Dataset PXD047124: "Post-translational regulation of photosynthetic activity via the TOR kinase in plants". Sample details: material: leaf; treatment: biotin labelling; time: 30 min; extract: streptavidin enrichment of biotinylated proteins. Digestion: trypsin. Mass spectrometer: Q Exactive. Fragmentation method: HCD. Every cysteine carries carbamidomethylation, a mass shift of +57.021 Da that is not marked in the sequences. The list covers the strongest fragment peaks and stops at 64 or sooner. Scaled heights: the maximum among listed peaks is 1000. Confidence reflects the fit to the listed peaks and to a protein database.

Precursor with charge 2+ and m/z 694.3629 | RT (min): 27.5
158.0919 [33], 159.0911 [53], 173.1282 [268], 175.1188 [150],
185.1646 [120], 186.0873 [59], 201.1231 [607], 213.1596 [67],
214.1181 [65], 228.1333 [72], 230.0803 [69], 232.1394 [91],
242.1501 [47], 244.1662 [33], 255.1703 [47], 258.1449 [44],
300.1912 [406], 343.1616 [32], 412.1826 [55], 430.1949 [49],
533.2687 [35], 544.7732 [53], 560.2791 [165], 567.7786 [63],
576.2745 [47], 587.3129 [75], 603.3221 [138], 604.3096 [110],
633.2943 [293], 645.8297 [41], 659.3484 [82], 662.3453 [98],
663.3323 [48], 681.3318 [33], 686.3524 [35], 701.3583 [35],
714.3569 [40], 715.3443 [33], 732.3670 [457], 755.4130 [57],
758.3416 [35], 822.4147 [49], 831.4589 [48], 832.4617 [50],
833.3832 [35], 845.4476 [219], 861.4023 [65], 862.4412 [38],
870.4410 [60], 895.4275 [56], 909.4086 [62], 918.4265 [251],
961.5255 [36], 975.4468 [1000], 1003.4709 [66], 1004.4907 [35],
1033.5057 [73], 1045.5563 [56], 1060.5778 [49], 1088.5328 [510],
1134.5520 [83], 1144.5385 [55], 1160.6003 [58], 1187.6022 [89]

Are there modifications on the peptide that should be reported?
No, none.

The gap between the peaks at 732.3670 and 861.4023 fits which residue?
It works out to 129.0353, which fits glutamate (E) (residue mass 129.0426).

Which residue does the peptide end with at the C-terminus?
Residue: arginine (R).

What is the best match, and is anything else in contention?
SLVLGGEEGNSIGR
How sure: 0.99

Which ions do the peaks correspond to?
158.0919 (y1-17) | 173.1282 (a2) | 175.1188 (y1) | 185.1646 (internal-LV-28) | 201.1231 (b2) | 213.1596 (internal-LV) | 228.1333 (internal-LGG) | 232.1394 (y2) | 258.1449 (internal-SIG) | 300.1912 (b3) | 544.7732 (y11(2+)) | 603.3221 (y6) | 714.3569 (y7-18) | 732.3670 (y7) | 861.4023 (y8) | 918.4265 (y9) | 975.4468 (y10) | 1088.5328 (y11) | 1187.6022 (y12)

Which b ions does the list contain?
b2 and b3.

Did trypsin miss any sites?
No missed cleavages.